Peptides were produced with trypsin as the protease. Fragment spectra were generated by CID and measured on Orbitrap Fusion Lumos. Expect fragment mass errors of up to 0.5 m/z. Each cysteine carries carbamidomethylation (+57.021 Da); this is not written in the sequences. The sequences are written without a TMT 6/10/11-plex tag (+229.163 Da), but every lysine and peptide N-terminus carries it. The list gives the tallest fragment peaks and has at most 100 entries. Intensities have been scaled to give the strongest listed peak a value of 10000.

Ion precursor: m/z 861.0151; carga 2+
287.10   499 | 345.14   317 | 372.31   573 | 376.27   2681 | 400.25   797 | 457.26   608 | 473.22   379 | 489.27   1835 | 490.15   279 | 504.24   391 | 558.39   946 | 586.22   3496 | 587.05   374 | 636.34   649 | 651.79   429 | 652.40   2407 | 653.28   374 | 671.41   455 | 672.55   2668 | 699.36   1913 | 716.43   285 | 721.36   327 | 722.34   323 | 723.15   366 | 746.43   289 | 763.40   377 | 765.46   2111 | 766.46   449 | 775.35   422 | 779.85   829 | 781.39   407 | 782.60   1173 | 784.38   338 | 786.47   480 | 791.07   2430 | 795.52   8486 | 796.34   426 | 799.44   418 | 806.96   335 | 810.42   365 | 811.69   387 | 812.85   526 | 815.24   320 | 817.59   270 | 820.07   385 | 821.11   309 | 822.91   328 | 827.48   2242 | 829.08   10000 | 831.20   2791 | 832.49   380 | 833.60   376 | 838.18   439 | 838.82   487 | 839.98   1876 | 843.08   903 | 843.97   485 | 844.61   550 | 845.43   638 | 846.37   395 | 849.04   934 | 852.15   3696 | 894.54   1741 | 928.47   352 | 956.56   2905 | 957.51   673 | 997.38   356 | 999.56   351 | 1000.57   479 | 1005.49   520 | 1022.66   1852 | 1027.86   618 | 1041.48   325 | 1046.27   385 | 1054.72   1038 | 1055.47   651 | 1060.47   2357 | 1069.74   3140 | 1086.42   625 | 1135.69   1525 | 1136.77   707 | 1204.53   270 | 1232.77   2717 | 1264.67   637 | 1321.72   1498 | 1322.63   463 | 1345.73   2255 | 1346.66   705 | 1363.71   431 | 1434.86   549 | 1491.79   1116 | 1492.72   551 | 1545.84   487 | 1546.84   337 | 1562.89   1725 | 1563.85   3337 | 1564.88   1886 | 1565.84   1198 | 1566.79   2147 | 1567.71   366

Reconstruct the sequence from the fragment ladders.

Precursor (2+) at m/z 861.0151: neutral mass 1720.016 Da.

Here is the y series, read from the C-terminus and starting from water plus a proton (19.018):
y1 376.27: +357.25 = K(+229.16)
y2 489.27: +113.00 = L/I
y3 652.40: +163.13 = Y
y4 765.46: +113.06 = L/I
y5 894.54: +129.08 = E
y6 1022.66: +128.12 = Q
y7 1135.69: +113.03 = L/I
y8 1264.67: +128.98 = E
y9 1321.72: +57.05 = G
y10 1434.86: +113.14 = L/I
From the last y ion to the whole peptide (MH+): 286.16 = G with the terminal +229.16

Starting from a proton (1.007), the b series reads from the N-terminus:
b1 287.10: +286.09 = G with the terminal +229.16
b2 400.25: +113.15 = L/I
b3 457.26: +57.01 = G
b4 586.22: +128.96 = E
b5 699.36: +113.14 = L/I
b6 827.48: +128.12 = Q
b7 956.56: +129.08 = E
b8 1069.74: +113.18 = L/I
b9 1232.77: +163.03 = Y
b10 1345.73: +112.96 = L/I
MH+ minus water minus the last b ion: 357.28 = K(+229.16)

Peptide matched to the spectrum: GLGELQELYLK, computed mass 1720.018 Da. The mass differences alone cannot distinguish L from I.

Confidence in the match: high, 99%
Identified fragments: 287.10 = b1; 372.31 = a2; 376.27 = y1; 400.25 = b2; 457.26 = b3; 489.27 = y2; 490.15 = y2 M+1; 558.39 = a4; 586.22 = b4; 587.05 = b4 M+1; 652.40 = y3; 653.28 = y3 M+1; 671.41 = a5; 699.36 = b5; 765.46 = y4; 766.46 = y4 M+1; 799.44 = a6; 810.42 = b6-NH3; 827.48 = b6; 852.15 = precursor-H2O++; 894.54 = y5; 956.56 = b7; 957.51 = b7 M+1; 1005.49 = y6-NH3; 1022.66 = y6; 1069.74 = b8; 1135.69 = y7; 1136.77 = y7 M+1; 1232.77 = b9; 1264.67 = y8; 1321.72 = y9; 1322.63 = y9 M+1; 1345.73 = b10; 1346.66 = b10 M+1; 1434.86 = y10